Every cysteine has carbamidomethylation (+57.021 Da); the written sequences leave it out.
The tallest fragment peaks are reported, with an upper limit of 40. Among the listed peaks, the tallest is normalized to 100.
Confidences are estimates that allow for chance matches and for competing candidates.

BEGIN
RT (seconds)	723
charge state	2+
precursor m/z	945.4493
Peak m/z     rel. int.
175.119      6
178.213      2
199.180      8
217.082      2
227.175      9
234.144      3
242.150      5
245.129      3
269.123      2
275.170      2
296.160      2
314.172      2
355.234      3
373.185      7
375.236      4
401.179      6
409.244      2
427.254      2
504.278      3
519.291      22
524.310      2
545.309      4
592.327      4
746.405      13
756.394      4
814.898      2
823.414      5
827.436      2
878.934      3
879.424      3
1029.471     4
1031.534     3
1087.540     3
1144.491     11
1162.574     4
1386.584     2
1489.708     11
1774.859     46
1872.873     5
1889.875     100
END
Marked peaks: 175.119 = y1, 217.082 = a2, 373.185 = a3, 375.236 = y3, 401.179 = b3, 504.278 = y4, 746.405 = y6, 814.898 = y14-NH3++, 823.414 = y14++, 878.934 = y15-H2O++, 879.424 = y15-NH3++, 1029.471 = b9, 1031.534 = y9, 1144.491 = b10, 1162.574 = y10, 1489.708 = y13, 1774.859 = y15
Proposed peptide: DERPTEMGLDLEESLR, firm
Modifications: none
Formula: C77H128N22O31S
Intensity explained: 40%
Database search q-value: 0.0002
Measured neutral mass: 1888.884 Da
Order taken from the database: P4-E6, G8-L9, L11-E12, S14-L15

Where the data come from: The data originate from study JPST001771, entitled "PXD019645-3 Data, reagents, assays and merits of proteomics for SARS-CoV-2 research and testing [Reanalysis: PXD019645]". Experimental condition: material: cells. The protease here was trypsin. For these measurements the instrument was Orbitrap Fusion Lumos.